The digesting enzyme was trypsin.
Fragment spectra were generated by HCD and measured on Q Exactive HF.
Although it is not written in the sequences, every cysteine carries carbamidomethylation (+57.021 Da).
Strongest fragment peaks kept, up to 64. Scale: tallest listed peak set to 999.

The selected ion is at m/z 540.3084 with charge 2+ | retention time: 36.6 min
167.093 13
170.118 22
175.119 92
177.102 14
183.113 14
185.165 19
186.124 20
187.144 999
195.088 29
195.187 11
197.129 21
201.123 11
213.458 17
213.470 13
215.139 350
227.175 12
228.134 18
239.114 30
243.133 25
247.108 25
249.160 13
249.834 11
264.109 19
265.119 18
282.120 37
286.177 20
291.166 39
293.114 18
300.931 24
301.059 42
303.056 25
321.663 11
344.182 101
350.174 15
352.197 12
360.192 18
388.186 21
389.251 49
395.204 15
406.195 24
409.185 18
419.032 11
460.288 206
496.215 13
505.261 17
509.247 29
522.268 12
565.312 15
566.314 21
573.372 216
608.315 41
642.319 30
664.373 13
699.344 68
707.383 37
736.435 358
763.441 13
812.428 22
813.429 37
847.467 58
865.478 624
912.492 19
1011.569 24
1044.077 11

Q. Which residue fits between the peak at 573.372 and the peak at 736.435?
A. The interval measures 163.063 and matches tyrosine (Y), residue mass 163.063.

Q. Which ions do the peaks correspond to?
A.
175.119	y1
187.144	a2
197.129	b2-18
215.139	b2
243.133	int LE
265.119	int EY-28
286.177	int AK[hydroxyisobutyryl]
293.114	int EY
344.182	b3
388.186	int LEY-18
389.251	y2
406.195	int LEY
460.288	y3
573.372	y4
736.435	y5
847.467	y6-18
865.478	y6

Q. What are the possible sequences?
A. TLEYLAK[hydroxyisobutyryl]R
Probability correct: 90%